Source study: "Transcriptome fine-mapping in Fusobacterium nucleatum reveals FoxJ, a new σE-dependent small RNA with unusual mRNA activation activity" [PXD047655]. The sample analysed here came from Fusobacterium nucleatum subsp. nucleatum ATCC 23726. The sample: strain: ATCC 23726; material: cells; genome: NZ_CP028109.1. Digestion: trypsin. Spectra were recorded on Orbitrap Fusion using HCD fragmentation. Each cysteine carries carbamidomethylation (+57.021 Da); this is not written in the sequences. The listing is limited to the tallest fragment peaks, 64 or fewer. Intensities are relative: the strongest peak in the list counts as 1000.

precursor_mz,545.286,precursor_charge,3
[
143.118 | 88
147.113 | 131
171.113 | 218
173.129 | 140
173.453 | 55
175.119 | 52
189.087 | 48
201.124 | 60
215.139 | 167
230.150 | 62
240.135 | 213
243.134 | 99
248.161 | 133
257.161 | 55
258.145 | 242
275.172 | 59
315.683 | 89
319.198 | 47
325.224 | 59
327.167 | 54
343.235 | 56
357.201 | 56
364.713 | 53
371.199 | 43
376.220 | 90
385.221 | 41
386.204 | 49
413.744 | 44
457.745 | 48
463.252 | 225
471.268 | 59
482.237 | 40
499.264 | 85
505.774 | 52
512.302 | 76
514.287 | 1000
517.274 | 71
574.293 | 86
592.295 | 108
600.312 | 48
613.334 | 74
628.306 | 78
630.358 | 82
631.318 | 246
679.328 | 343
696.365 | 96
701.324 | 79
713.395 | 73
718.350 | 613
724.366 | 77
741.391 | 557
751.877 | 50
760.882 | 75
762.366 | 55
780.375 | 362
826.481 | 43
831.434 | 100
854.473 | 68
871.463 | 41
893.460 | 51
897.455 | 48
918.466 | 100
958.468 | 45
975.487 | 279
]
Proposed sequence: IENK[Methyl]GGQITSESGATK
Conf.: good, 85%
Other contenders: none in contention
Mods: methylation on K4
Monoisotopic mass: 1632.8319 Da
Matched intensity: 39%
Cleavages seen: 12 of 15
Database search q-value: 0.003
Protein: Outer membrane autotransporter barrel domain protein (HMPREF0397_0489, D5RBA4)
Location: 2558-2573
Species: Fusobacterium nucleatum
Observed mass: 1632.836 Da
Order not fixed by the main ion series: N3-G6
Assignments: 147.113 y1, 215.139 a2, 230.150 y2-H2O, 243.134 b2, 248.161 y2, 257.161 internal-K[Methyl]GG, 319.198 y3, 371.199 b7^2, 376.220 y4, 385.221 internal-K[Methyl]GGQ, 386.204 internal-ENK[Methyl], 463.252 y5, 592.295 y6, 613.334 b6, 679.328 y7, 696.365 y14^2, 713.395 a7, 724.366 b7-NH3, 741.391 b7, 751.877 y15-H2O^2, 760.882 y15^2, 762.366 y8-H2O, 780.375 y8, 826.481 a8, 854.473 b8, 893.460 y9